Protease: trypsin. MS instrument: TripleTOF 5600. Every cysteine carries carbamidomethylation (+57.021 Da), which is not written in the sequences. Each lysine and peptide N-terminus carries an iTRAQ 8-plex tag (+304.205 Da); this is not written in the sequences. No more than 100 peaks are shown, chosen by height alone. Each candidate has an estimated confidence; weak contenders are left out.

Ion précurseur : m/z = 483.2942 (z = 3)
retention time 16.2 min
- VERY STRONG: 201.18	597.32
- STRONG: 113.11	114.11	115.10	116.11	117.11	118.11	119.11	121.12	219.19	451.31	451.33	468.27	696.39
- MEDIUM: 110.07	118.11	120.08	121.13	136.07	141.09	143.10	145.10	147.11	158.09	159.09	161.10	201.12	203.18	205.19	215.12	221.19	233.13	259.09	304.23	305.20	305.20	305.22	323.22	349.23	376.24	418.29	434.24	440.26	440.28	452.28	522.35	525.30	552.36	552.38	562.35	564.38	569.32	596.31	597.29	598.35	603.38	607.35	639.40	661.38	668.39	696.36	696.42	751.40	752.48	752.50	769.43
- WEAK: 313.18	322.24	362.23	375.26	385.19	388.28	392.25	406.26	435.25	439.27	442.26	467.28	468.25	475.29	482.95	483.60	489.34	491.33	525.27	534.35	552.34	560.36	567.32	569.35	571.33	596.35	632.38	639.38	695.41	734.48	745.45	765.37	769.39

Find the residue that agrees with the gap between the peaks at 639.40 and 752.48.
The spacing of 113.08 matches leucine or isoleucine (L/I), whose residue mass is 113.08.

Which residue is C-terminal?
Lysine, symbol K.

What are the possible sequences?
* YEVLSTK [strong, 95%]

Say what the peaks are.
reporter ion at 113.11; reporter ion at 114.11; reporter ion at 115.10; reporter ion at 116.11; reporter ion at 117.11; reporter ion at 118.11; reporter ion at 118.11; reporter ion at 119.11; reporter ion at 121.12; a1 at 440.28; b1 at 468.27; y2-H2O at 534.35; y2 at 552.36; a2 at 569.32; b2 at 597.32; y3 at 639.40; a3 at 668.39; b3 at 696.39; y4-H2O at 734.48; y4 at 752.48

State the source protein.
Protein SGT1 homolog (Ahy_B05g073887, A0A444YXB6), residues 232 to 238 (not unique: other genes encoding it, 3).

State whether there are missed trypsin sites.
Missed sites: 0.

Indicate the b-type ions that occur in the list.
b1, b2 and b3.

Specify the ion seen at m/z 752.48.
The ion at m/z 752.48 is y4, corresponding to the last 4 residues (LSTK), charge 1+.